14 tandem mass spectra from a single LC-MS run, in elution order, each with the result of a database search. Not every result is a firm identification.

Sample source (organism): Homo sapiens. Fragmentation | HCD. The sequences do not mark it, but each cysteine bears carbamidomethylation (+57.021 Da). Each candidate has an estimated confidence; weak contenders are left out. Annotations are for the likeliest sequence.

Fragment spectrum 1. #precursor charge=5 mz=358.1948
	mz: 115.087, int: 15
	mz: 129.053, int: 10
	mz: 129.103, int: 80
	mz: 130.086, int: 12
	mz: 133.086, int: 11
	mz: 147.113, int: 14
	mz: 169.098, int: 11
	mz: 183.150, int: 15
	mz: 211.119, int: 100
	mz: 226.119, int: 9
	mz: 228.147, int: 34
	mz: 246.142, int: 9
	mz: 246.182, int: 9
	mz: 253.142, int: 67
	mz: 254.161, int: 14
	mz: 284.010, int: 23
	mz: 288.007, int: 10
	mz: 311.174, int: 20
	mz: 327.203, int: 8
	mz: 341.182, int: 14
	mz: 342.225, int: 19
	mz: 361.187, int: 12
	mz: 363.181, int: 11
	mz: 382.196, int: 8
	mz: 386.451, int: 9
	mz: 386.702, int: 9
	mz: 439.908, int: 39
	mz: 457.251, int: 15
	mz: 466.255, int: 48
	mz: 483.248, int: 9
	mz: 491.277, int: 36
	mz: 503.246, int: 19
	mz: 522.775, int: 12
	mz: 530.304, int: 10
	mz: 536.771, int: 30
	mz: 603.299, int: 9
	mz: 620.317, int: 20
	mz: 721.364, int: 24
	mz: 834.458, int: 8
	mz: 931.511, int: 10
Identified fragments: 147.11 -> y1 +K; 491.28 -> y4 +GMR; 246.14 -> y4 2+; 620.32 -> y5 +E; 721.36 -> y6 +T; 361.19 -> y6 2+; 834.46 -> y7 +L; 931.51 -> y8 +P; 466.26 -> y8 2+; 311.17 -> y8 3+; 530.30 -> y9 2+ +K; 228.15 -> b2 +AR; 129.10 -> y1-H2O; 130.09 -> y1-NH3; 603.30 -> y5-NH3; 457.25 -> y8-H2O 2+; 211.12 -> b2-NH3; 226.12 -> int(PQ); 254.16 -> int(RP)
Shortlist:
1) ARPQSGMKPLTEGMRK, probability 99%
Monoisotopic mass: 1785.9342 Da | Order not shown by the fragments: A1-R2, P3-M7, G13-R15

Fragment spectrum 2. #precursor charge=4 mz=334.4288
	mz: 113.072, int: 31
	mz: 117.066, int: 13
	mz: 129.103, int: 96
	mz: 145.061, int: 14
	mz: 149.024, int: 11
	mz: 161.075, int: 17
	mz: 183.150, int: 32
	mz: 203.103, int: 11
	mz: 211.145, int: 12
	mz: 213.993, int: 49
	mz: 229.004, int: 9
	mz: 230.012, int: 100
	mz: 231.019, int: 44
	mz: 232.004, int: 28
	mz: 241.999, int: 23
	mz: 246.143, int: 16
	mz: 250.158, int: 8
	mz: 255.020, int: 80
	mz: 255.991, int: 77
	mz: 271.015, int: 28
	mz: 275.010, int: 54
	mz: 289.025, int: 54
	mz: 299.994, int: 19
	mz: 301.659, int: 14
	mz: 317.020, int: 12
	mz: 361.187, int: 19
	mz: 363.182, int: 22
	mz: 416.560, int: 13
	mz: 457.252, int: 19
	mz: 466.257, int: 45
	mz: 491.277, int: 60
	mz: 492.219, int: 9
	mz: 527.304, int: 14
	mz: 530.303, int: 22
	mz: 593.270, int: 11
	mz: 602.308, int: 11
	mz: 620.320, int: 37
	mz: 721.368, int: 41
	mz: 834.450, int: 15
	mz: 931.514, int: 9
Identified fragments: 491.28 -> y4; 246.14 -> y4 2+; 620.32 -> y5 +E; 721.37 -> y6 +T; 361.19 -> y6 2+; 834.45 -> y7 +L; 931.51 -> y8 +P; 466.26 -> y8 2+; 530.30 -> y9 2+ +K; 416.56 -> y11 3+ +GM; 145.06 -> b2 +SG; 129.10 -> y1-H2O; 602.31 -> y5-H2O; 301.66 -> y5-H2O 2+; 457.25 -> y8-H2O 2+; 117.07 -> a2
Shortlist:
1) SGMKPLTEGMRK, probability 99%
Monoisotopic mass: 1333.6846 Da | Order not shown by the fragments: G9-K12

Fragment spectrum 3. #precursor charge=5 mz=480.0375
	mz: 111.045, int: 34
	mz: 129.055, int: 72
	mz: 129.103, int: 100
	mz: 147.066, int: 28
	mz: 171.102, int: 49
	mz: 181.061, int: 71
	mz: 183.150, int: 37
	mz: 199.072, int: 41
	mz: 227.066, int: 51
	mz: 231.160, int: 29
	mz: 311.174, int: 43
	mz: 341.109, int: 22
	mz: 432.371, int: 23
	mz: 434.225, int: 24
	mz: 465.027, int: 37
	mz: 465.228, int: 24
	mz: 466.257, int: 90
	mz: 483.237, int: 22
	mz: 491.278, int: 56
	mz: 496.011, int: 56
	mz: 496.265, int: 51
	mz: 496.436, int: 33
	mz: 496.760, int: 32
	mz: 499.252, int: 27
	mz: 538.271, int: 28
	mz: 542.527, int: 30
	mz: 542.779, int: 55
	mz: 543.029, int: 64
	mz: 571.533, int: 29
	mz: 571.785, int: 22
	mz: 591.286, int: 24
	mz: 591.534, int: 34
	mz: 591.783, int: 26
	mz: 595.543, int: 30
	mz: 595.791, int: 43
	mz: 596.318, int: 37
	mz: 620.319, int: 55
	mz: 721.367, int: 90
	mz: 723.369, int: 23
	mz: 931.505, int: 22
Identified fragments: 491.28 -> y4; 620.32 -> y5 +E; 721.37 -> y6 +T; 931.51 -> y8 +PL; 466.26 -> y8 2+; 311.17 -> y8 3+; 596.32 -> y16 3+; 434.23 -> y20 5+; 129.10 -> y1-H2O; 723.37 -> y13-NH3 2+
Shortlist:
1) NDGEGHARPQSGMKPLTEGMRK, probability 60%
2) other, probability 40%

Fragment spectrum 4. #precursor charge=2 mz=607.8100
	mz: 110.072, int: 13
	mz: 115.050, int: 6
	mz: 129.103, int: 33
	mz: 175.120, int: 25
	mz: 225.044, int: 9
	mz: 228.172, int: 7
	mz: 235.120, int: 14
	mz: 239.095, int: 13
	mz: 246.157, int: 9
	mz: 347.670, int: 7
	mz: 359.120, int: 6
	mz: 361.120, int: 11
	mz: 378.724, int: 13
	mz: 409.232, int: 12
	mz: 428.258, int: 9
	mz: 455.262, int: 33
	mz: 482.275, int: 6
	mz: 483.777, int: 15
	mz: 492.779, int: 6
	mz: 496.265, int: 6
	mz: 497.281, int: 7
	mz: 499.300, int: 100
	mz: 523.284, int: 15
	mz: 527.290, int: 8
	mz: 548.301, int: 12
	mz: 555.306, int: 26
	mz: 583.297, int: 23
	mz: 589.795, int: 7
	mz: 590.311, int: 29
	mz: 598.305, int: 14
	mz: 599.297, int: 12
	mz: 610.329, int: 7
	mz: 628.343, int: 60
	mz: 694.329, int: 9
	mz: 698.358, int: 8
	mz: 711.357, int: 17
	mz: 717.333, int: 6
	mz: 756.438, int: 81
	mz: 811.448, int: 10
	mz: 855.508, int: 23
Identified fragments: 175.12 -> y1 +R; 499.30 -> y4 +PQV; 628.34 -> y5 +E; 756.44 -> y6 +K; 378.72 -> y6 2+; 855.51 -> y7 +V; 428.26 -> y7 2+; 492.78 -> y8 2+ +E; 482.28 -> y4-NH3; 610.33 -> y5-H2O; 483.78 -> y8-H2O 2+; 599.30 -> prec-NH3 2+; 228.17 -> int(VK)
Shortlist:
1) [+42.0106]-GMEVKEPQVR, probability 90%
Monoisotopic mass: 1213.6125 Da | Order not shown by the fragments: G1-M2, P7-V9

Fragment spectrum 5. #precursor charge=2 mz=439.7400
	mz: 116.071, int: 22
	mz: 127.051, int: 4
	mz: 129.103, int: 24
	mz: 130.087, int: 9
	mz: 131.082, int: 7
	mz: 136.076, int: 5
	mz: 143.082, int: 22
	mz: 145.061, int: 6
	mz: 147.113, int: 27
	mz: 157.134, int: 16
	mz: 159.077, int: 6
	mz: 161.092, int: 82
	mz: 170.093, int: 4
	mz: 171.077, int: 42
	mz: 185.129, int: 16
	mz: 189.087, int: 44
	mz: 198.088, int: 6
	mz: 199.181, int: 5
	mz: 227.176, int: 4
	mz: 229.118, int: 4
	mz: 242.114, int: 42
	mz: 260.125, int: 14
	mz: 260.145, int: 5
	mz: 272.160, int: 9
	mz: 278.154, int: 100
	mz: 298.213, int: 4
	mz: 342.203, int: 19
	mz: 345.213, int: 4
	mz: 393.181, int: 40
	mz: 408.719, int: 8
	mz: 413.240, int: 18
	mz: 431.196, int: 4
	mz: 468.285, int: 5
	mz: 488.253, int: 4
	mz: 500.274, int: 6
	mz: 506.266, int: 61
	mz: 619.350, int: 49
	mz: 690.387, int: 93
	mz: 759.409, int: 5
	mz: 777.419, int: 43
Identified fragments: 147.11 -> y1 +K; 278.15 -> y2 +M; 393.18 -> y3 +D; 506.27 -> y4 +L; 619.35 -> y5 +I; 690.39 -> y6 +A; 777.42 -> y7 +S; 189.09 -> b2 +TS; 260.13 -> b3 +A; 129.10 -> y1-H2O; 130.09 -> y1-NH3; 260.15 -> y2-H2O; 488.25 -> y4-H2O; 759.41 -> y7-H2O; 171.08 -> b2-H2O; 242.11 -> b3-H2O; 468.29 -> b5-H2O; 161.09 -> a2; 131.08 -> int(SA-CO); 157.13 -> int(AI-CO); 159.08 -> int(SA); 185.13 -> int(AI); 199.18 -> int(IL-CO); 227.18 -> int(IL); 229.12 -> int(LD); 272.16 -> int(SAI); 298.21 -> int(AIL); 342.20 -> int(ILD); 413.24 -> int(AILD)
Shortlist:
1) TSAILDMK, probability 90%
Monoisotopic mass: 877.4579 Da | Order not shown by the fragments: none

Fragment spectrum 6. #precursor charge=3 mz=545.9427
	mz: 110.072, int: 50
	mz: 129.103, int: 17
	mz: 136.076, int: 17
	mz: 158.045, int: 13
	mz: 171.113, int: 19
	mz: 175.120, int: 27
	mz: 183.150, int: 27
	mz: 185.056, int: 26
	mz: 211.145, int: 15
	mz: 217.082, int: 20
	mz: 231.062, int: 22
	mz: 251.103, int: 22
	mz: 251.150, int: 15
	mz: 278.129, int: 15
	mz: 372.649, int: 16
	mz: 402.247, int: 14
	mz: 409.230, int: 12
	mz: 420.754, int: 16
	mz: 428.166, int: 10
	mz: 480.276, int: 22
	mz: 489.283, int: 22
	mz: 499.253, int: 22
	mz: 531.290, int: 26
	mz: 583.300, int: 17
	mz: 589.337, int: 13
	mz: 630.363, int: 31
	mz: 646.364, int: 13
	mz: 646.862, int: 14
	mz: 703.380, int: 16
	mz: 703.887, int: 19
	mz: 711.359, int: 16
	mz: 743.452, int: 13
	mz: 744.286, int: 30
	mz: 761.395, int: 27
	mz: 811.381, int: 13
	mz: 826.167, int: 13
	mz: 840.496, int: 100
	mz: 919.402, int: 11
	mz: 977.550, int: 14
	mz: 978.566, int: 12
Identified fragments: 175.12 -> y1 +R; 402.25 -> y3 +VQ; 531.29 -> y4 +E; 630.36 -> y5 +V; 743.45 -> y6 +L; 840.50 -> y7 +P; 420.75 -> y7 2+; 977.55 -> y8 +H; 489.28 -> y8 2+; 589.34 -> y10 2+ +SI; 646.36 -> y11 2+ +N; 703.38 -> y12 2+ +N; 231.06 -> b2 +N[+0.9840]D; 480.28 -> y8-H2O 2+; 183.15 -> int(PL-CO); 211.15 -> int(PL); 251.15 -> int(IH); 110.07 -> H immonium; 646.86 -> y11 2+ isotope; 703.89 -> y12 2+ isotope
Shortlist:
1) N[+0.9840]DNNSIHPLVEVQR, probability 90%
2) NDN[+0.9840]NSIHPLVEVQR, probability 5%
These differ only in where the modification sits.
Monoisotopic mass: 1634.8012 Da | Order not shown by the fragments: N1-D2, S5-I6, V12-Q13

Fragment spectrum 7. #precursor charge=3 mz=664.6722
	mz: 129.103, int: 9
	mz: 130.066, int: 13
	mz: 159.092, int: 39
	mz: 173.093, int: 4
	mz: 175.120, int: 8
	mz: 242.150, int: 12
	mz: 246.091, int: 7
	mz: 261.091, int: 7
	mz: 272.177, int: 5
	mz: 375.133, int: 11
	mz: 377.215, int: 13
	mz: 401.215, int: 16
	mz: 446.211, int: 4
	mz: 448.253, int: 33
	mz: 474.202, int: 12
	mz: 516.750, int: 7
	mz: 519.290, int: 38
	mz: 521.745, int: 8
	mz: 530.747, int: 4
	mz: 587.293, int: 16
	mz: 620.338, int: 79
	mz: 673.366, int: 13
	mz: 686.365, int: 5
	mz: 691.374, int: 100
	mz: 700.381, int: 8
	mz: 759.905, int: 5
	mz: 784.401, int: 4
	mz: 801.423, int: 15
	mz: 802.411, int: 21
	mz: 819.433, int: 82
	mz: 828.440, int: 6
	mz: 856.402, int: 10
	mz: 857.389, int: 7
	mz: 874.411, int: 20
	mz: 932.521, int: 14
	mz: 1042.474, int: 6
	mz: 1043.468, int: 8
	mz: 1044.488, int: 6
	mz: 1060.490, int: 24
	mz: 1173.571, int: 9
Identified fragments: 175.12 -> y1 +R; 377.22 -> y3 +TT; 448.25 -> y4 +A; 519.29 -> y5 +A; 620.34 -> y6 +T; 691.37 -> y7 +A; 819.43 -> y8 +Q; 932.52 -> y9 +L; 759.91 -> y14 2+; 874.41 -> b8; 1060.49 -> b9 +W; 587.29 -> b10 2+ +L; 673.37 -> y7-H2O; 801.42 -> y8-H2O; 802.41 -> y8-NH3; 401.22 -> y8-H2O 2+; 856.40 -> b8-H2O; 857.39 -> b8-NH3; 1043.47 -> b9-NH3; 521.75 -> b9-H2O 2+; 173.09 -> int(AT); 242.15 -> int(LQ); 159.09 -> W immonium
Shortlist:
1) EGMRKNGTWLQATAATTR, probability 99%
Monoisotopic mass: 1991.0007 Da | Order not shown by the fragments: E1-R4, K5-T8

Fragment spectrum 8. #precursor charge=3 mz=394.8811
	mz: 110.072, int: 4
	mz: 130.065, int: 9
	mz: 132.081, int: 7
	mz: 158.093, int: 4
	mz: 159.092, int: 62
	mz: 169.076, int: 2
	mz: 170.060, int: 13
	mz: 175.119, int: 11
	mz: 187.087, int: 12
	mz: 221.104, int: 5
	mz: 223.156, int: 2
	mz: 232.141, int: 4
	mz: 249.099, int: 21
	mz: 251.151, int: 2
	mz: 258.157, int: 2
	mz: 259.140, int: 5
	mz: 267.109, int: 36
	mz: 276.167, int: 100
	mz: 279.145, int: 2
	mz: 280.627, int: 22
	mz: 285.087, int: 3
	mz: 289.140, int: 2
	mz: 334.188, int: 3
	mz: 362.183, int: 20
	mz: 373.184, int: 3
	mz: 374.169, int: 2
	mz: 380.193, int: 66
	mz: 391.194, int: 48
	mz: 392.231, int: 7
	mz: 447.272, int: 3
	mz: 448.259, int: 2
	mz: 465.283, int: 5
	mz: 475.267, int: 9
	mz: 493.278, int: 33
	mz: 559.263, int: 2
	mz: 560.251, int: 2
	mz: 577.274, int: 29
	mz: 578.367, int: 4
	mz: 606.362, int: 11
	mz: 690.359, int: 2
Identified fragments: 175.12 -> y1 +R; 276.17 -> y2 +T; 391.19 -> y3 +D; 577.27 -> y4 +W; 289.14 -> y4 2+; 690.36 -> y5 +L; 267.11 -> b2 +EH; 380.19 -> b3 +I; 493.28 -> b4 +L; 606.36 -> b5 +L; 158.09 -> y1-NH3; 258.16 -> y2-H2O; 259.14 -> y2-NH3; 373.18 -> y3-H2O; 374.17 -> y3-NH3; 559.26 -> y4-H2O; 560.25 -> y4-NH3; 280.63 -> y4-NH3 2+; 249.10 -> b2-H2O; 362.18 -> b3-H2O; 475.27 -> b4-H2O; 465.28 -> a4; 578.37 -> a5; 223.16 -> int(HI-CO); 251.15 -> int(HI); 110.07 -> H immonium; 159.09 -> W immonium
Shortlist:
1) EHILLWDTR, probability 99%
Monoisotopic mass: 1181.6193 Da | Order not shown by the fragments: E1-H2

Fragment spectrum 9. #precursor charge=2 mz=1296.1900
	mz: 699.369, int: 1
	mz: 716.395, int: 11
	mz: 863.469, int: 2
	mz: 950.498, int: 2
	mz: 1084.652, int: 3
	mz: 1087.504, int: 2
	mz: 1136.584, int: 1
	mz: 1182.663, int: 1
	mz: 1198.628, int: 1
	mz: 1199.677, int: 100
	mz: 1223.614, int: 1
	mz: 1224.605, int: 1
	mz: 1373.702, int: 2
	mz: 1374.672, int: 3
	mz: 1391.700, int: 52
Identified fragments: 716.40 -> y7; 863.47 -> y8 +F; 950.50 -> y9 +S; 1136.58 -> y10 +W; 1223.61 -> y11 +S; 1391.70 -> y13 +AP; 699.37 -> y7-NH3; 1373.70 -> y13-H2O; 1374.67 -> y13-NH3
Shortlist:
1) WLLFRSLQRAPSWSFPSNLGTK, probability 90%
Monoisotopic mass: 2590.3809 Da | Order not shown by the fragments: W1-R9, A10-P11, P16-K22

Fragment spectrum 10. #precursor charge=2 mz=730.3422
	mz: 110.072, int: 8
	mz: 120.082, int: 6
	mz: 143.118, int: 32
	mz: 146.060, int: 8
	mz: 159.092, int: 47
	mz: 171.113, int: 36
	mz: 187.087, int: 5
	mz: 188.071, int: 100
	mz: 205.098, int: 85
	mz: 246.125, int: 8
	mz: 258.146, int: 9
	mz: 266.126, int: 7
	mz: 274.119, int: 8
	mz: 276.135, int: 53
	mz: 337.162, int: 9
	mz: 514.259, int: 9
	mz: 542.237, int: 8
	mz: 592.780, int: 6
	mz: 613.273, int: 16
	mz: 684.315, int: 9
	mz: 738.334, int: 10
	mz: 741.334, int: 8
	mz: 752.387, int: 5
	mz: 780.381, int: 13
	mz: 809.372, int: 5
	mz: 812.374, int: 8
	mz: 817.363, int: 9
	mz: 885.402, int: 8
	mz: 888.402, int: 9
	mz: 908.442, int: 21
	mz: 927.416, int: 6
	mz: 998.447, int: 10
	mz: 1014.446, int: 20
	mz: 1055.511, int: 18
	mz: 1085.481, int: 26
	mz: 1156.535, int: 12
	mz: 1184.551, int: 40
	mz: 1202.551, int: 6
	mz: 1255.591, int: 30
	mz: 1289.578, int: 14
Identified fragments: 205.10 -> y1 +W; 276.14 -> y2 +A; 817.36 -> y6; 888.40 -> y7 +A; 1202.55 -> y9 +WQ; 1289.58 -> y10 +S; 171.11 -> b2 +VA; 258.15 -> b3 +S; 780.38 -> b7; 908.44 -> b8 +Q; 1055.51 -> b9 +F; 1184.55 -> b10 +E; 592.78 -> b10 2+; 1255.59 -> b11 +A; 187.09 -> y1-H2O; 998.45 -> y8-H2O; 143.12 -> a2; 752.39 -> a7; 246.13 -> int(SW-CO); 266.13 -> int(HQ); 274.12 -> int(SW); 337.16 -> int(QAH); 542.24 -> int(HQFE); 110.07 -> H immonium; 120.08 -> F immonium; 159.09 -> W immonium
Shortlist:
1) VASWQAHQFEAW, probability 99%
Monoisotopic mass: 1458.6680 Da | Order not shown by the fragments: V1-A2, W4-Q5

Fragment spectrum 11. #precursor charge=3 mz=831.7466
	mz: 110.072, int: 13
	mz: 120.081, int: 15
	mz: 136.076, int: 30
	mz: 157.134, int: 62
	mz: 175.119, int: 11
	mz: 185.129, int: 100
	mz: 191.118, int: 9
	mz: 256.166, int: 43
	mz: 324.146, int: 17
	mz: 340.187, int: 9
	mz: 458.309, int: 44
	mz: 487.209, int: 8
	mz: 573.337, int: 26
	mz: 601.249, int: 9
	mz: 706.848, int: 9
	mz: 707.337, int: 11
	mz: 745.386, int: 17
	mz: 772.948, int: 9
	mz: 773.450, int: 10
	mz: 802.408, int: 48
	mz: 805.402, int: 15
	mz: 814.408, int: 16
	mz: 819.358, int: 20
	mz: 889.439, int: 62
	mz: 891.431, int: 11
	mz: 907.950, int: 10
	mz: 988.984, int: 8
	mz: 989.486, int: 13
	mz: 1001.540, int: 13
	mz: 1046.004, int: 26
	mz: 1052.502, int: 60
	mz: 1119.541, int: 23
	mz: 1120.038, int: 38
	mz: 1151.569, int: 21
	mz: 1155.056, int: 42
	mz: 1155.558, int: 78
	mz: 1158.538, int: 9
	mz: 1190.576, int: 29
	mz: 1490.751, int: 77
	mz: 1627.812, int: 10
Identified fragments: 175.12 -> y1 +R; 458.31 -> y4 +GLL; 573.34 -> y5 +D; 745.39 -> y7 +GD; 802.41 -> y8 +G; 889.44 -> y9 +S; 1052.50 -> y10 +Y; 1151.57 -> y11 +V; 1490.75 -> y14 +PEI; 1627.81 -> y15 +H; 814.41 -> y15 2+; 988.98 -> y17 2+ +YW; 1046.00 -> y18 2+ +N; 1119.54 -> y19 2+ +F; 1155.06 -> y20 2+ +A; 1190.58 -> y21 2+ +A; 185.13 -> b2 +IA; 256.17 -> b3 +A; 805.40 -> y15-H2O 2+; 157.13 -> a2; 324.15 -> int(WH); 340.19 -> int(PEI); 487.21 -> int(YWH); 601.25 -> int(NYWH); 110.07 -> H immonium; 120.08 -> F immonium; 136.08 -> Y immonium; 989.49 -> y17 2+ isotope; 1120.04 -> y19 2+ isotope; 1155.56 -> y20 2+ isotope
Shortlist:
1) IAAFNYWHPEIVYSGGDDGLLR, probability 99%
Monoisotopic mass: 2492.2125 Da | Order not shown by the fragments: Y6-W7, P9-I11, G16-D17, G19-L21

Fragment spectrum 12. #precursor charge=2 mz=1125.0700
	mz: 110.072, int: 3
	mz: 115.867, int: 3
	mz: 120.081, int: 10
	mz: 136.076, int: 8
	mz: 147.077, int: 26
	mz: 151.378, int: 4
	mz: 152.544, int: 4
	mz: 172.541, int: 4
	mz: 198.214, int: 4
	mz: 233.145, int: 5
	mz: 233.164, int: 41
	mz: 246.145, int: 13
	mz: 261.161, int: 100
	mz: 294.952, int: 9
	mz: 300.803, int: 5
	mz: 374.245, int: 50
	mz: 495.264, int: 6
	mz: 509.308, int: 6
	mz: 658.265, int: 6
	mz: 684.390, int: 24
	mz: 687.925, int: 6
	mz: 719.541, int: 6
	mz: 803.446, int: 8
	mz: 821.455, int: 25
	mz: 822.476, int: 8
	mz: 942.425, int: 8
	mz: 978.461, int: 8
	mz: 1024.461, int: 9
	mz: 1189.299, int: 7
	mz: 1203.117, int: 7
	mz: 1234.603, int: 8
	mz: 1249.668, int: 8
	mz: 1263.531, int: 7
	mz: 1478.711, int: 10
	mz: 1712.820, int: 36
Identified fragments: 147.08 -> y1 +Q; 246.15 -> y2 +V; 684.39 -> y6; 821.46 -> y7 +H; 1249.67 -> y11; 1478.71 -> y13 +ND; 1712.82 -> y15 +SF; 261.16 -> b2 +LF; 374.25 -> b3 +L; 803.45 -> y7-H2O; 233.16 -> a2; 110.07 -> H immonium; 120.08 -> F immonium; 136.08 -> Y immonium
Shortlist:
1) LFLYSFNDNNSIHPLVEVQ, probability 99%
Monoisotopic mass: 2248.1164 Da | Order not shown by the fragments: L1-F2, S5-F6, N7-D8, N9-I12, P14-E17

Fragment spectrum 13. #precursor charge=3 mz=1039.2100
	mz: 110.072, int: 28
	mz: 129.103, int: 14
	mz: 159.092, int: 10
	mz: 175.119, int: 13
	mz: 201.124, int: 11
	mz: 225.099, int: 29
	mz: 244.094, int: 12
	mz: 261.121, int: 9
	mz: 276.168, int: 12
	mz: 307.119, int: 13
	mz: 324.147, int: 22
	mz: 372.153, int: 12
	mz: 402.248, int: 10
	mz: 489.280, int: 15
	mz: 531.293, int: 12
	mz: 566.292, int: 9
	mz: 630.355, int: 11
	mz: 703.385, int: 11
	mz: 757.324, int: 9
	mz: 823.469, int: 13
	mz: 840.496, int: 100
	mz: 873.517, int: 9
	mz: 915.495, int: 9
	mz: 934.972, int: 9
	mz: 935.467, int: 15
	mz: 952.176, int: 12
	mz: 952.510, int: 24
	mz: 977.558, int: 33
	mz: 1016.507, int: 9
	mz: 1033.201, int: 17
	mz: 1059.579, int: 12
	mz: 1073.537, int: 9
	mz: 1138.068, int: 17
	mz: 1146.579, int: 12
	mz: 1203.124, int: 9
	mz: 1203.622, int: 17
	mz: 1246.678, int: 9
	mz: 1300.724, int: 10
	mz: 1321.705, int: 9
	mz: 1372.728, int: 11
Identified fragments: 175.12 -> y1 +R; 402.25 -> y3 +VQ; 531.29 -> y4 +E; 630.36 -> y5 +V; 840.50 -> y7 +PL; 977.56 -> y8 +H; 489.28 -> y8 2+; 703.39 -> y12 2+; 934.97 -> y16 2+; 1016.51 -> y17 2+ +Y; 1146.58 -> y19 2+ +FL; 1203.12 -> y20 2+ +L; 823.47 -> y7-NH3; 1138.07 -> y19-NH3 2+; 201.12 -> a2; 110.07 -> H immonium; 935.47 -> y16 2+ isotope; 1203.62 -> y20 2+ isotope
Shortlist:
1) Q[+0.9840]VRLGRLFLYSFNDNNSIHPLVEVQR, probability 50%
2) QVRLGRLFLYSFNDNNSIHPLVEVQR at M+1, probability 35%
3) other, probability 15%
Deamidation and a 13C precursor both add about 1 Da.

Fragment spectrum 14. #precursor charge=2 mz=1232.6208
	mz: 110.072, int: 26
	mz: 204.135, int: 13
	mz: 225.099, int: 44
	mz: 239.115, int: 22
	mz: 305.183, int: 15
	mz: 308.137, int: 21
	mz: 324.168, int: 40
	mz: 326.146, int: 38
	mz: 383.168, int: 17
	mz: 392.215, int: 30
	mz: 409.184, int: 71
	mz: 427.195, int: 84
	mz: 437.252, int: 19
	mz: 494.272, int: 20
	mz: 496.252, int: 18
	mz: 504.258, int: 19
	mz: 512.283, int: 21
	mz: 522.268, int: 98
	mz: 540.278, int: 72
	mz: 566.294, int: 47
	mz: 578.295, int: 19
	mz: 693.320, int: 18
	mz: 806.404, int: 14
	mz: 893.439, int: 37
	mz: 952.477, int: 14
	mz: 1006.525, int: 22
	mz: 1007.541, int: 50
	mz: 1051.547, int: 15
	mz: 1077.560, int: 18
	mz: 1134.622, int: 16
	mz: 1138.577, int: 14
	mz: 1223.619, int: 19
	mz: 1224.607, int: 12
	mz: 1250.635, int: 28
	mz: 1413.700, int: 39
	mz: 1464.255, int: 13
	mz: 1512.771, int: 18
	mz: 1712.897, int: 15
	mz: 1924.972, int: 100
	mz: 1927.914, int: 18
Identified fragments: 1007.54 -> y7; 1250.64 -> y10 +GAD; 1413.70 -> y11 +Y; 1512.77 -> y12 +V; 1712.90 -> y14 +SL; 1924.97 -> y16 +PD; 1138.58 -> y19 2+ +HTL; 326.15 -> b3 +TSH; 427.20 -> b4 +T; 540.28 -> b5 +L; 952.48 -> b9; 1051.55 -> b10 +V; 308.14 -> b3-H2O; 409.18 -> b4-H2O; 522.27 -> b5-H2O; 512.28 -> a5; 1223.62 -> prec-H2O 2+; 225.10 -> int(SH); 239.12 -> int(HT); 110.07 -> H immonium
Shortlist:
1) TSHTLPDSLVYGADWSWLLFR, probability 90%
Monoisotopic mass: 2463.2223 Da | Order not shown by the fragments: T1-S2, P6-D7, S8-L9, G12-D14, W15-R21